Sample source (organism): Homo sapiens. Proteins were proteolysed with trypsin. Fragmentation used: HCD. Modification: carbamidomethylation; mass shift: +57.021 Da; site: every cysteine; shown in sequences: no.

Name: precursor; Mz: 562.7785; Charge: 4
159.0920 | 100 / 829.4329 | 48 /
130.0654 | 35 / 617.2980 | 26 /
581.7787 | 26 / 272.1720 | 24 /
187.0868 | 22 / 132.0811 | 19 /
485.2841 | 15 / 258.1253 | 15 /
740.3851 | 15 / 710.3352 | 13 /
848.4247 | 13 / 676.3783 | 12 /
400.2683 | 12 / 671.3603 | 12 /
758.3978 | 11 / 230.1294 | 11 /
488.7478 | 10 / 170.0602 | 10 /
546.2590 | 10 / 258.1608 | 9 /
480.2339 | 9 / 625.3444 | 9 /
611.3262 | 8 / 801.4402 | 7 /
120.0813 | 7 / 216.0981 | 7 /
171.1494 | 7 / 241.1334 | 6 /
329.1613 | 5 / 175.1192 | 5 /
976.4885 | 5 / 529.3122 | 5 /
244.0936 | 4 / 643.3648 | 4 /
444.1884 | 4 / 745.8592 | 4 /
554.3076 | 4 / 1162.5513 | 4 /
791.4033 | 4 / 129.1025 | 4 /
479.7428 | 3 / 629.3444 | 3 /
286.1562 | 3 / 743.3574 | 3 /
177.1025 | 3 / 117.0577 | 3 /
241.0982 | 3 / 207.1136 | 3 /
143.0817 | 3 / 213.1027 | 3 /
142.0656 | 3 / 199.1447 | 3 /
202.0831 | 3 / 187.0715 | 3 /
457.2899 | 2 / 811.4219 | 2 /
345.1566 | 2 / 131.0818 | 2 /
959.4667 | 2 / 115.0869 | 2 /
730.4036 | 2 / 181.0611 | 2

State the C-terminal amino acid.
R, that is, arginine.

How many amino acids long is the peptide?
A total of 20 residues.

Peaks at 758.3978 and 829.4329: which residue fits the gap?
The step is 71.0351; alanine (A) has residue mass 71.0371 and matches it.

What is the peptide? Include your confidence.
{"SRVAAWSAWAADQGDFEKPR": "99%"}

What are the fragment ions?
y1+	175.1192
y2+	272.1720
y3+	400.2683
y4+	529.3122
y5+	676.3783
y6+	791.4033
y7+	848.4247
y8+	976.4885
y8++	488.7478
y9++	546.2590
y10+	1162.5513
y10++	581.7787
y11++	617.2980
y12++	710.3352
y13++	745.8592
b5+	485.2841
b6+	671.3603
b7+	758.3978
b8+	829.4329
y8-NH3+	959.4667
y8-H2O++	479.7428
y8-NH3++	480.2339
b7-H2O+	740.3851
b8-H2O+	811.4219
a5+	457.2899
a6+	643.3648
a7+	730.4036
a8+	801.4402
int AA-CO	115.0869
int AA	143.0817
int AD	187.0715
int DQ-CO	216.0981
int AW-CO	230.1294
int DQ	244.0936
int AW	258.1253
int AAW	329.1613
int AWS	345.1566
int WAAD	444.1884
immonium F	120.0813
immonium W	159.0920

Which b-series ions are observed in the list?
b5, b6, b7 and b8.